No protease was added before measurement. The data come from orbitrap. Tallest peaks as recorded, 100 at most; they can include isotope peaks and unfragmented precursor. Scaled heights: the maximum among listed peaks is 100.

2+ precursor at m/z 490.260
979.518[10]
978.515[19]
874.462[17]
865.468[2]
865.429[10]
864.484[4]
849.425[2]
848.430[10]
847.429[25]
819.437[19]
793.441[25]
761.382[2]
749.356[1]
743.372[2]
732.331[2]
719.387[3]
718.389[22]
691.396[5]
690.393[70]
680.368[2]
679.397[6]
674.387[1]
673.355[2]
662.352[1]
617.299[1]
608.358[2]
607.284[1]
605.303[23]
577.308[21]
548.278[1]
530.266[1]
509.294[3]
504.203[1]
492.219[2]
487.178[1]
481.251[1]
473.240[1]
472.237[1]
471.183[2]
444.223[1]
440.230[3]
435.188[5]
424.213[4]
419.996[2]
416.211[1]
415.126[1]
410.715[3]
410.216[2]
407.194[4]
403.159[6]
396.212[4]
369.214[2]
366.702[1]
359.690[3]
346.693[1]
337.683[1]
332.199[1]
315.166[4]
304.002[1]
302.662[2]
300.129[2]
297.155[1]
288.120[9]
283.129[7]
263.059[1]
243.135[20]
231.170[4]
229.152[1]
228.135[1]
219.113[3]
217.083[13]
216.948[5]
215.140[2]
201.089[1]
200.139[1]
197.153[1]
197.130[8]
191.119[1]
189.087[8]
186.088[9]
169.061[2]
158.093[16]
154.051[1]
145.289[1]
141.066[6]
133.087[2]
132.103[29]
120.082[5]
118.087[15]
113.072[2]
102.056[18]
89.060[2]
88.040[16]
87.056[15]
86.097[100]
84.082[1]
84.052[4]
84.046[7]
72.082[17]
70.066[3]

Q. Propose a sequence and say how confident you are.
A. SEAFLSNLV
Confidence in the match: 0.99

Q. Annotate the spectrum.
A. immonium L/I = 86.10, immonium E = 102.06, immonium V = 72.08, y8-H2O+ = 874.46, y1+ = 118.09, immonium N = 87.06, b2+ = 217.08, parent+ = 979.52, b3+ = 288.12, a2+ = 189.09, immonium E-H2O = 84.05, b4+ = 435.19, immonium F = 120.08, a4+ = 407.19, y2+ = 231.17, internal-LSN = 315.17, b7-NH3+ = 732.33, b5-H2O+ = 530.27, b7+ = 749.36, b5+ = 548.28, internal-AFL = 332.20, y6-H2O+ = 674.39, parent-H2O++ = 481.25, b6-H2O+ = 617.30, internal-LSN-H2O = 297.16